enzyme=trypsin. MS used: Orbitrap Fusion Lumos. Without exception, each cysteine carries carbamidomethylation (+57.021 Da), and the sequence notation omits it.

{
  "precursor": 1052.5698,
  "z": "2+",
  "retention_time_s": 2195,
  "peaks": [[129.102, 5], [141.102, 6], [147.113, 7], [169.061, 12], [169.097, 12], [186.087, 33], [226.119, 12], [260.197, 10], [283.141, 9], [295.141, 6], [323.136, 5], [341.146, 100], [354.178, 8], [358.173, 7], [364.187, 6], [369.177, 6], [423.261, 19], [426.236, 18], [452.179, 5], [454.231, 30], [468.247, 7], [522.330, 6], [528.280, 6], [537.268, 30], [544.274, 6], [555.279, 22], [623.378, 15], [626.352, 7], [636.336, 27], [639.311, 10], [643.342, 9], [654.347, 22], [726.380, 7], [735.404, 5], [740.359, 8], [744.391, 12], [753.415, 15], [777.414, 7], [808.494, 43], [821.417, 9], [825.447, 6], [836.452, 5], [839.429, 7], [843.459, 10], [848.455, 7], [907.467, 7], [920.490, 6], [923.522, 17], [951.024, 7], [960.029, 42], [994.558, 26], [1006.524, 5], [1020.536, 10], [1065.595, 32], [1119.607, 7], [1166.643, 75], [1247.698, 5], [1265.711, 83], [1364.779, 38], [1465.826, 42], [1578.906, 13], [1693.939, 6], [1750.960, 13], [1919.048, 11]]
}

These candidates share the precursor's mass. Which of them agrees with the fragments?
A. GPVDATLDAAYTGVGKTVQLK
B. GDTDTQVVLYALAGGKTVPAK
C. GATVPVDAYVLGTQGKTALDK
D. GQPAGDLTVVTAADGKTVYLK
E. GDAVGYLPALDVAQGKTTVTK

The peptide is GQPAGDLTVVTAADGKTVYLK (D).

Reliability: 99%
Fragment ions: 147.113 = y1 | 260.197 = y2 | 423.261 = y3 | 522.330 = y4 | 623.378 = y5 | 808.494 = y7 | 923.522 = y8 | 994.558 = y9 | 1065.595 = y10 | 1166.643 = y11 | 1265.711 = y12 | 1364.779 = y13 | 1465.826 = y14 | 1578.906 = y15 | 1693.939 = y16 | 1750.960 = y17 | 1919.048 = y19 | 960.029 = y19++ | 186.087 = b2 | 283.141 = b3 | 354.178 = b4 | 639.311 = b7 | 740.359 = b8 | 839.429 = b9 | 129.102 = y1-H2O | 1247.698 = y12-H2O | 951.024 = y19-H2O++ | 169.061 = b2-NH3 | 821.417 = b9-H2O | 920.490 = b10-H2O | 141.102 = int. PA-CO | 169.097 = int. PA | 226.119 = int. QP | 341.146 = int. PAGD | 364.187 = int. TVY | 454.231 = int. PAGDL | 555.279 = int. PAGDLT